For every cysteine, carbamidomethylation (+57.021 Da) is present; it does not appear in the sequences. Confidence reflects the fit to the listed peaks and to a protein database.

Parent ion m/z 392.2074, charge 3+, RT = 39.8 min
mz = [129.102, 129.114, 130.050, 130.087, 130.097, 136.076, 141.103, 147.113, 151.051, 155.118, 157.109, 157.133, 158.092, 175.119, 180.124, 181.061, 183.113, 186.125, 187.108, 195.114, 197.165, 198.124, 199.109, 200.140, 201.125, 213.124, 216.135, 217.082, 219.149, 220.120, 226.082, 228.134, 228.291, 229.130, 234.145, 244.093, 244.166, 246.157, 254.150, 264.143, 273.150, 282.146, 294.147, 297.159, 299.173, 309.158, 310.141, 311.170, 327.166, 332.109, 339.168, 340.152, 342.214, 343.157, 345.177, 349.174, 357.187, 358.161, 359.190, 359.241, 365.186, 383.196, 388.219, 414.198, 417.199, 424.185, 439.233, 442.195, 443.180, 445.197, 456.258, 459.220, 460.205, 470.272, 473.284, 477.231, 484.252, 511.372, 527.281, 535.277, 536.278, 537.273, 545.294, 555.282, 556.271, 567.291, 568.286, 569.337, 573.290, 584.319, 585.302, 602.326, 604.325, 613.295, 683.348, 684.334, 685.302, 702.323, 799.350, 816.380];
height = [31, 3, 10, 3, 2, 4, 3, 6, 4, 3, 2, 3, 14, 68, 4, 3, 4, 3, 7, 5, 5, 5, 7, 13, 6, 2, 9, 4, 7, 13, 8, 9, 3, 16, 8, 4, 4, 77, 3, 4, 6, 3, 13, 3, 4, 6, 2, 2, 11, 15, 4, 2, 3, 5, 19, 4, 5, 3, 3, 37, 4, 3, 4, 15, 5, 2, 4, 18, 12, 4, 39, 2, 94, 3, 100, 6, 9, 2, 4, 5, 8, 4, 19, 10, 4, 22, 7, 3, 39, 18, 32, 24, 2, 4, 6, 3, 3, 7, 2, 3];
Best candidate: KSEDIENLAR
Chance of being right: 0.99
PTMs: none | Elemental formula: C48H83N15O19 | Precursor mass error: +1.2 ppm | Bonds covered: 8 of 9 | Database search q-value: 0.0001 | Precursor neutral mass: 1173.600 Da
Marked peaks:
mz,ion
473.28,y4
460.21,b4
246.16,y2
175.12,y1
573.29,b5
456.26,y4-17
359.24,y3
585.30,y5-17
602.33,y5
345.18,b3
545.29,a5
584.32,y5-18
442.20,b4-18
229.13,y2-17
332.11,internal SED
158.09,y1-17
200.14,internal NL-28
443.18,b4-17
327.17,b3-18
555.28,b5-18
216.14,b2
228.13,internal NL
226.08,internal EN-18
199.11,b2-17
198.12,b2-18
343.16,b6-17^2+
217.08,internal SE
244.09,internal EN
445.20,internal SEDI
299.17,internal NLA
180.12,y3^2+
342.21,y3-17
358.16,internal EDI
816.38,b7
685.30,b6-17
129.11,imm R
340.15,internal EDI-18
799.35,b7-17
157.11,y1-18

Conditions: Derived from Bombyx mori. Conditions of this sample: material: whole animal; time: pupa, day 3 post-pupation; stage: pupa. Protein cleavage by trypsin. Data were collected with HCD fragmentation on Orbitrap Exploris 480.